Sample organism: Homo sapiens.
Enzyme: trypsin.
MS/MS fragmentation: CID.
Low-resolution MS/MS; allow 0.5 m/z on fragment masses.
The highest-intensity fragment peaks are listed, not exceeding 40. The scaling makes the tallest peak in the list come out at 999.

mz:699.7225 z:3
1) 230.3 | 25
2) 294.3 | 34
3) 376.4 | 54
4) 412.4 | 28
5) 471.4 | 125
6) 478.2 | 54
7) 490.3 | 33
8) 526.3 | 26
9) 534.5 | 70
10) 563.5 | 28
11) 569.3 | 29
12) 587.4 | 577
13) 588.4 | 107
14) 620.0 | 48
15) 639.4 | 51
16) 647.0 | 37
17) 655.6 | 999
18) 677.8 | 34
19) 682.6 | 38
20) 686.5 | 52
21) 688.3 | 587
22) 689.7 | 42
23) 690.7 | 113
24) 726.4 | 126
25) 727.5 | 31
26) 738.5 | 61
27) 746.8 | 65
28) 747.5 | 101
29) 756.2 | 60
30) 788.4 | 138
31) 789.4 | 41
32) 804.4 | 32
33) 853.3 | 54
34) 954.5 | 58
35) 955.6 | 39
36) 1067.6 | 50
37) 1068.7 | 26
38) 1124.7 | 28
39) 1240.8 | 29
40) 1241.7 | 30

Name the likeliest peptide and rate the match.
[TMT6plex]-GIAPASPMLGNASNPNK[TMT6plex]
Posterior probability: 99%

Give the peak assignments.
y3^2 = 294.3, y1 = 376.4, b3 = 471.4, y2 = 490.3, b9^2 = 534.5, y3-H2O = 569.3, y3 = 587.4, y3 M+1 = 588.4, b11^2 = 620.0, b5 = 639.4, b12^2 = 655.6, y11^2 = 686.5, b6 = 726.4, b6 M+1 = 727.5, y5 = 788.4, y5 M+1 = 789.4, b15^2 = 804.4, b8 = 954.5, b9 = 1067.6, b9 M+1 = 1068.7, b10 = 1124.7